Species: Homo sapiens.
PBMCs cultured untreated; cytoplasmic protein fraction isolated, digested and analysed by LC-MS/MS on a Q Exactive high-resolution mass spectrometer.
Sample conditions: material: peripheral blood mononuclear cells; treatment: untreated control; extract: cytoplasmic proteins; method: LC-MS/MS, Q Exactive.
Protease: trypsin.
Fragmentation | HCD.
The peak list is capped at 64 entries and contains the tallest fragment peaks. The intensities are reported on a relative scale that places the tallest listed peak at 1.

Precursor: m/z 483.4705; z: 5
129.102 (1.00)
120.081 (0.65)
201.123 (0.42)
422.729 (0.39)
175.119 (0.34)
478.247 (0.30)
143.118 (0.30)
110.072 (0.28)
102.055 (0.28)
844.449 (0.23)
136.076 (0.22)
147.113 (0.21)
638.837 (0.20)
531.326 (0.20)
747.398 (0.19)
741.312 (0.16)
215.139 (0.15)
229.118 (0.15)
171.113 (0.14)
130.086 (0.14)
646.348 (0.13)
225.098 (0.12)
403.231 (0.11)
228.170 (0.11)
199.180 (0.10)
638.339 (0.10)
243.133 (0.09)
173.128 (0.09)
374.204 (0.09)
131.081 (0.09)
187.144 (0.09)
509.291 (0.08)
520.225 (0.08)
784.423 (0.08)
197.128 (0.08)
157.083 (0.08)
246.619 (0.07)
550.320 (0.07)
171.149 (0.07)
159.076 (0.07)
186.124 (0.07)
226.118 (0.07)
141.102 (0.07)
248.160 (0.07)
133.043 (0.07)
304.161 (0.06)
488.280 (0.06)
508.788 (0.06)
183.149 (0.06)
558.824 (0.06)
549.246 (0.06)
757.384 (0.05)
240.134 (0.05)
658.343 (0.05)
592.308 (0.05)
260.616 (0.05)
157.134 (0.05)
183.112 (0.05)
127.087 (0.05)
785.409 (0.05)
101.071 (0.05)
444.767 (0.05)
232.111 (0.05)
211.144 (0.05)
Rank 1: VKTLTGKEIEIDIEPTDKVER, probability 90%
PTMs: none
Mass error: +2.0 ppm
Share of listed intensity explained: 28%
Cleavages seen: 9 of 20
Neutral mass: 2412.316 Da
Order not fixed by the main ion series: V1-K2, T3-E10, I11-E14
Identified fragments: y1 175.119; y2 304.161; y3 403.231; y4 531.326; y5 646.348; y6 747.398; y6 2+ 374.204; y7 844.449; y7 2+ 422.729; b2 228.170; b10 2+ 550.320; y8-H2O 2+ 478.247; b2-NH3 211.144; Imm-E 102.055